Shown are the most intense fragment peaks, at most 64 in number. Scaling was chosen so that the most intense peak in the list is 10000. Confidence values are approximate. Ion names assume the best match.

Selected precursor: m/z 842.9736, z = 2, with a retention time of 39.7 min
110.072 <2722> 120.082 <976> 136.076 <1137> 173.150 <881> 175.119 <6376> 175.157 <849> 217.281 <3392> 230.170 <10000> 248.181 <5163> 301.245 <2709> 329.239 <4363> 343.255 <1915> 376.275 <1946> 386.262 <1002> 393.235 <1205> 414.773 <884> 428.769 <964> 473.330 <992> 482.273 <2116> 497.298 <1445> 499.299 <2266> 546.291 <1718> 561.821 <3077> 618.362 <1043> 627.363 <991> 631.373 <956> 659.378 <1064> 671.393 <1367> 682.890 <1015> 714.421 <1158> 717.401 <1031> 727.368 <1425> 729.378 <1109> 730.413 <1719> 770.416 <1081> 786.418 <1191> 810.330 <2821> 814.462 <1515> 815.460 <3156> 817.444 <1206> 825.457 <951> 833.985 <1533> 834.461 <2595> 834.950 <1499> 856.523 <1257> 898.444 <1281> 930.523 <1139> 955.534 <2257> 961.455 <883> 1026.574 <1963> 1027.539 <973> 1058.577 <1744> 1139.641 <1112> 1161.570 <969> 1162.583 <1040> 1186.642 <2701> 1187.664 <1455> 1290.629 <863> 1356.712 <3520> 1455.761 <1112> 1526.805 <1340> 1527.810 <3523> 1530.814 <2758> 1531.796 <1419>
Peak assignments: 175.119 [y1]; 499.299 [y5]; 627.363 [y6]; 955.534 [y9]; 1026.574 [y10]; 1139.641 [y11]; 1356.712 [y13]; 329.239 [b1]; 386.262 [b2]; 546.291 [b3]; 659.378 [b4]; 730.413 [b5]; 817.444 [b6]; 930.523 [b7]; 1058.577 [b8]; 1186.642 [b9]; 482.273 [y5-NH3]; 561.821 [y11-NH3 2+]; 301.245 [a1]; 834.461 [prec-NH3 2+]; 230.170 [tag ion]
Suggested sequence: (tmt)-VGC(cam)LASLQQPGGIR
ID confidence: firm
PTMs: a TMT 6/10/11-plex tag on the N-terminus and carbamidomethylation on C3 | Monoisotopic mass: 1683.9293 Da | Error: +2.0 ppm | Bonds covered: 10 of 13 | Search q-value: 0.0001 | Precursor neutral mass: 1683.933 Da | Stretches of unproven order: P10-I13

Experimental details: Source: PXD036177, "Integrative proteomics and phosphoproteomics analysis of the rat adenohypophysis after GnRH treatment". Sample organism: Rattus norvegicus. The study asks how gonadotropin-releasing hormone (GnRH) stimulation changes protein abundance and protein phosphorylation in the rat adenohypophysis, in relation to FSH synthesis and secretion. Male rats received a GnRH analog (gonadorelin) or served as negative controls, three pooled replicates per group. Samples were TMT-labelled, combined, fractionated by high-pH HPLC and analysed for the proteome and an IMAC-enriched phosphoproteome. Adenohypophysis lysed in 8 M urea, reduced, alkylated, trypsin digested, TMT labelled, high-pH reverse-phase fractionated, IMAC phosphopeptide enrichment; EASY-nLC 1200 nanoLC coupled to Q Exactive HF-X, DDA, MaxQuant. Sample conditions: material: adenohypophysis; multiplexed conditions: negative control and GnRH (gonadorelin) treated. Digestion protease: trypsin. MS/MS fragmentation: HCD.